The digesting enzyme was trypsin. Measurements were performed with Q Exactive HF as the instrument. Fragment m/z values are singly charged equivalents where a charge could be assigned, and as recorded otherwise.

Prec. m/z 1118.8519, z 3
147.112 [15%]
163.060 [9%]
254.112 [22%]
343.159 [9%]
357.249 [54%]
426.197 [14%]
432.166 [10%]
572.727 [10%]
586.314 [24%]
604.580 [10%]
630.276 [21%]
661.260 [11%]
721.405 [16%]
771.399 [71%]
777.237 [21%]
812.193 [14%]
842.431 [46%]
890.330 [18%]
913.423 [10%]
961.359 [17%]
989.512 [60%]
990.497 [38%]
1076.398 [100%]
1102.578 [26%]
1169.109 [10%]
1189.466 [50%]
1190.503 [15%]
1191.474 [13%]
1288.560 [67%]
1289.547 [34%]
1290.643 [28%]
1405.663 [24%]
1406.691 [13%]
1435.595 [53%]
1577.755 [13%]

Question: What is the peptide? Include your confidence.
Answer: MYHDDDLADLVFPSSATADTSIFAGQNDPLK 0.99

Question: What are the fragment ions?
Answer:
1076.398 b9
771.399 y7
1288.560 b11
989.512 y9
357.249 y3
1435.595 b12
1189.466 b10
842.431 y8
1290.643 y12
1102.578 y10
586.314 y5
1405.663 y13
777.237 b6
890.330 b7
961.359 b8
147.112 y1
1577.755 y15
432.166 b3
343.159 int. PSSA

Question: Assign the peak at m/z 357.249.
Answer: m/z 357.249 represents y3, namely the last 3 residues (PLK), charge 1+.

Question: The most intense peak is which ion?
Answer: You are looking at b9 at m/z 1076.398, which corresponds to the first 9 residues (MYHDDDLAD), charge 1+.